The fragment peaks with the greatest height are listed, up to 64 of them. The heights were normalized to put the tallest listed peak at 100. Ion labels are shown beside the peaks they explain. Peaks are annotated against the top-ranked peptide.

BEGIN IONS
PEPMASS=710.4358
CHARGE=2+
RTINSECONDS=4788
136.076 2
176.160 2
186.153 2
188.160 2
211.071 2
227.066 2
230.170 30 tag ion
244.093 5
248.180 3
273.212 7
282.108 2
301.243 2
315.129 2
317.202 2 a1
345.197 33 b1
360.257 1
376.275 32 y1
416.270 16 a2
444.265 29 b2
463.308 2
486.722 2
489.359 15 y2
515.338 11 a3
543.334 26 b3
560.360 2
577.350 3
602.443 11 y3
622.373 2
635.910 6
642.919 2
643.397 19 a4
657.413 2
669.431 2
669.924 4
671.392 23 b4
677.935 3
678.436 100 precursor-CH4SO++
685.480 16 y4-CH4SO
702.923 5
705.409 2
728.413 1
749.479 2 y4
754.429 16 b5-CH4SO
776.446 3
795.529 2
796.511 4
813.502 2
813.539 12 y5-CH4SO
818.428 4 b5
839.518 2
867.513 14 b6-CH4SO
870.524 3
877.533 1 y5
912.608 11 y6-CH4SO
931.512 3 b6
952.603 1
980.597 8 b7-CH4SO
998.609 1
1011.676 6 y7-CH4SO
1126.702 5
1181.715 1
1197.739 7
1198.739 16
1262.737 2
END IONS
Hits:
1) [+229.1629]-DVVQM[+15.9949]LIK[+229.1629] (confidence 99%)
Mods: a TMT 6/10/11-plex tag on the N-terminus, oxidation on M5 and a TMT 6/10/11-plex tag on K8
Formula: C58[13C]8H116N12[15N]2O17S
Calculated monoisotopic mass: 1418.8573 Da
Precursor error: -0.2 ppm
Intensity explained: 78%
Cleavages seen: 7 of 7
Protein match: Integrin-linked kinase (Ilk, Q9NHC7)
Protein positions: 81-88
Precursor neutral mass: 1418.857 Da
Residues the ladder does not order: none

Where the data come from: Organism: Drosophila melanogaster. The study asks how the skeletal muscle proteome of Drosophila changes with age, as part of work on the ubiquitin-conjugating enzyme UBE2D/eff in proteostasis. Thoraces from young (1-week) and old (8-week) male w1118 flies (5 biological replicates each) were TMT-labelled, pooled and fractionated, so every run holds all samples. Experimental condition: run type: fraction series; strain: w1118; material: thorax (skeletal muscle), male; mixed conditions: age 1 week and 8 weeks; fraction: 8. Peptides were generated by digestion with trypsin. Peptides were fragmented with HCD and the spectra were recorded on Orbitrap Fusion.